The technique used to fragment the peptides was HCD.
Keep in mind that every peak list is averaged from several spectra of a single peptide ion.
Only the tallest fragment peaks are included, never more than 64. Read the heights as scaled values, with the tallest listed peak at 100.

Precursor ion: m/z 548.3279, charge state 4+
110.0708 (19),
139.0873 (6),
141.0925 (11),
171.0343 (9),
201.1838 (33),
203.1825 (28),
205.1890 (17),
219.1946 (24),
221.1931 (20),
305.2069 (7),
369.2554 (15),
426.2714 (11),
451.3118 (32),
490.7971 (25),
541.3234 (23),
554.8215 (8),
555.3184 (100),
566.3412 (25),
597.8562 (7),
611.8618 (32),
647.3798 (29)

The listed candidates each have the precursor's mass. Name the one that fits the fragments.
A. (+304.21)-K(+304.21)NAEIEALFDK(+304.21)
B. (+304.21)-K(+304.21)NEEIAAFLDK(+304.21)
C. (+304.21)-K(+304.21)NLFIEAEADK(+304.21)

B

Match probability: 99%
Assigned peaks: intact tag 305.2069, b1^2 369.2554, b2^2 426.2714, y1 451.3118, b3^2 490.7971, y7^2 541.3234, b4^2 555.3184, y2 566.3412, b5^2 611.8618, b6^2 647.3798